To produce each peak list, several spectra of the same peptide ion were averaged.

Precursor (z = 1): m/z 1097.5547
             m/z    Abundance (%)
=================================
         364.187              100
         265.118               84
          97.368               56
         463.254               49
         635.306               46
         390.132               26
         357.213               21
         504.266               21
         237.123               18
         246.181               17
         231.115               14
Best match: TYVVMEEVK
Est. probability: 0.99
Molecular formula: C49H80N10O16S
Bonds covered: 5 of 8
From protein: Leucine-responsive regulatory protein (lrp, P0ACJ0)
Position in protein: 146-154
Protein's organism: Escherichia coli
Marked peaks: internal VM at 231.115 | a2 at 237.123 | y2 at 246.181 | b2 at 265.118 | y3-18 at 357.213 | b3 at 364.187 | internal MEE at 390.132 | b4 at 463.254 | y4 at 504.266 | y5 at 635.306

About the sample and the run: organism=Escherichia coli. These are HCD spectra.